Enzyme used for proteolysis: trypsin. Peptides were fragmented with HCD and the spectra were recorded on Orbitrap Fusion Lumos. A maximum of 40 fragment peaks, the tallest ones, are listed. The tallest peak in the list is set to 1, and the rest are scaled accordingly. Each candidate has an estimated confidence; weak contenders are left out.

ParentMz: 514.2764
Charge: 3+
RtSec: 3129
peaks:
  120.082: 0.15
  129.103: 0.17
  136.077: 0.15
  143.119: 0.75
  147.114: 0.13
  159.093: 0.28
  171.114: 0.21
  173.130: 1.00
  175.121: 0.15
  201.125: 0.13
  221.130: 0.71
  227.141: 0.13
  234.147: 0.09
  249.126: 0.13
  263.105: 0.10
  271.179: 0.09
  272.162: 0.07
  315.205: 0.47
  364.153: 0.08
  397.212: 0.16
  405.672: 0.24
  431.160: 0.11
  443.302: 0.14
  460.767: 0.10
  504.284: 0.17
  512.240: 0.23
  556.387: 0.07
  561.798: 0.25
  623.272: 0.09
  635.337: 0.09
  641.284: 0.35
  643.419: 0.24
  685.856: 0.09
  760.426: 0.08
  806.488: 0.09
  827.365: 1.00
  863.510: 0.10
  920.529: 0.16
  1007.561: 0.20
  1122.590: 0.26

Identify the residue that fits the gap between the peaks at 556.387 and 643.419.
The two peaks differ by 87.032; this matches serine (S), residue mass 87.032.

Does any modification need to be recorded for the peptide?
No, none.

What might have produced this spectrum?
GITFDSGGYSLKPAK, 0.99

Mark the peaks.
120.08 = F immonium, 129.10 = y1-H2O, 136.08 = Y immonium, 143.12 = a2, 147.11 = y1, 171.11 = b2, 201.13 = y2-NH3, 221.13 = int(TF-CO), 249.13 = int(TF), 263.11 = int(FD), 272.16 = b3, 315.21 = y3, 364.15 = int(TFD), 443.30 = y4, 460.77 = y9++, 504.28 = y10++, 556.39 = y5, 561.80 = y11++, 635.34 = y12++, 643.42 = y6, 685.86 = y13++, 806.49 = y7, 863.51 = y8, 920.53 = y9, 1007.56 = y10, 1122.59 = y11

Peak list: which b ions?
b2 and b3.